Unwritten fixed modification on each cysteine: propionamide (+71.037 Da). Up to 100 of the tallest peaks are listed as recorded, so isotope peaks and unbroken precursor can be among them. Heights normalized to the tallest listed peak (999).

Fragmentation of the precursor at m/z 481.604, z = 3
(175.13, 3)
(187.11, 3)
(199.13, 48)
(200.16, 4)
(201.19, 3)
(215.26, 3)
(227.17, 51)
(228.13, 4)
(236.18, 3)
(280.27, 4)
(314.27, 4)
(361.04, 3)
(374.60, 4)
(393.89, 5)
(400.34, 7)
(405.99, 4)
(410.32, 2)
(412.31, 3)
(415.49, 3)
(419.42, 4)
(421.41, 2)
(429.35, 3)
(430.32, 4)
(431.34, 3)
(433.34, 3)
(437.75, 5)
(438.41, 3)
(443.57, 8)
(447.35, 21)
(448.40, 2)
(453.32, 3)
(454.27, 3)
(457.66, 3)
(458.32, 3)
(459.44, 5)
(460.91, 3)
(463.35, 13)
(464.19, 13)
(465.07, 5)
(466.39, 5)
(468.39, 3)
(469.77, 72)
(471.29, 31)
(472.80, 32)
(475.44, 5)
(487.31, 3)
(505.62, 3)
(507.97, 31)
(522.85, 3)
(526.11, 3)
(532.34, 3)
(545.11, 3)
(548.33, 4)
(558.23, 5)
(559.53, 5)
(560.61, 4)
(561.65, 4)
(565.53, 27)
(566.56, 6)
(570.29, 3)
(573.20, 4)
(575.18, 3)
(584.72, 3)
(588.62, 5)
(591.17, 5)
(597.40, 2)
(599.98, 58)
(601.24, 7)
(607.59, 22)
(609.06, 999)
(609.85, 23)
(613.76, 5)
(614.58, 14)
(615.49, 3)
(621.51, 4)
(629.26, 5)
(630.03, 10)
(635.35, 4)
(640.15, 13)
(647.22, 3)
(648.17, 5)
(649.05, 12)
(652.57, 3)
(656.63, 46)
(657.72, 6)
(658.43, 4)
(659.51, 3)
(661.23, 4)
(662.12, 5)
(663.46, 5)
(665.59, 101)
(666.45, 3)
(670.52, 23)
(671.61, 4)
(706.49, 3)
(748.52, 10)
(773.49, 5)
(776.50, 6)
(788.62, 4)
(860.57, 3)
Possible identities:
  LLSDGGLVEHFKK - high
Modified residues: none; Elemental formula: C66H107N17O19; Explained intensity: 67%; Backbone bonds with an ion: 4 of 12; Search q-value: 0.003; Precursor neutral mass: 1441.790 Da
Peak labels: 199.13 -> a2; 227.17 -> b2; 507.97 -> y9²⁺; 565.53 -> y10²⁺; 599.98 -> y11-H2O²⁺; 609.06 -> y11²⁺; 665.59 -> y12²⁺

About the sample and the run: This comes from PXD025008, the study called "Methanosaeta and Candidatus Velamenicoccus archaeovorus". Conditions of this sample: run type: fraction series; organism: Methanosaeta and Candidatus Velamenicoccus archaeovorus (enrichment culture); material: cells; medium: methanogenic medium with limonene as carbon source; extract: 10 000 S pellet (10kS cells); fraction: gel slice 10. Proteins were proteolysed with trypsin. The spectra come from LTQ Orbitrap Velos, and fragmentation was by CID. Low-resolution MS/MS; allow 0.5 m/z on fragment masses.